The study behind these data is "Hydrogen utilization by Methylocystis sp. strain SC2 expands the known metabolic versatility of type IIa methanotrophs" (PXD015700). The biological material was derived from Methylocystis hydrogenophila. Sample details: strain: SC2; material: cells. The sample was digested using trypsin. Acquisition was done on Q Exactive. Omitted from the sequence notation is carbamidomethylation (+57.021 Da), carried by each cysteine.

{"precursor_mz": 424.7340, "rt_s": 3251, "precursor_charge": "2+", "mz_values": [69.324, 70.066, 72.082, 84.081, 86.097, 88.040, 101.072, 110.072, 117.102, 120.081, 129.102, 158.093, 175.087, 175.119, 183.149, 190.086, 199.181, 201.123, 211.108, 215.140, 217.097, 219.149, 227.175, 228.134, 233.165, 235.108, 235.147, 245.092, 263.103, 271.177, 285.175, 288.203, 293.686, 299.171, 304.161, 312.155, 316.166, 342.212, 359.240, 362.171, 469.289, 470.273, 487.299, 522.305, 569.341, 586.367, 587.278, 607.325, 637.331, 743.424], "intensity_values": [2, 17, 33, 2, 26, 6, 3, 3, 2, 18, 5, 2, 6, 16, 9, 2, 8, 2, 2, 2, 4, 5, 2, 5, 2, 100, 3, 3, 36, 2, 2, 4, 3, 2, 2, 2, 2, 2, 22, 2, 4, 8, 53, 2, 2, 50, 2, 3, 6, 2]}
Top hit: DFVQALR - high, 99%
Formula: C38H61N11O11
Monoisotopic mass: 847.4552 Da
Precursor error: -2.1 ppm
Share of listed intensity explained: 81%
Bonds covered: 5 of 6
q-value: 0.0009
Annotated peaks: y1 at 175.12; y2 at 288.20; y3 at 359.24; y4 at 487.30; y5 at 586.37; y5(2+) at 293.69; b2 at 263.10; b3 at 362.17; y1-17 at 158.09; y2-17 at 271.18; y3-17 at 342.21; y4-18 at 469.29; y4-17 at 470.27; y5-17 at 569.34; y5-17(2+) at 285.18; b2-18 at 245.09; a1 at 88.04; a2 at 235.11; internal VQ at 228.13; internal VQA at 299.17; imm. V at 72.08; imm. L/I at 86.10; imm. Q at 101.07; imm. F at 120.08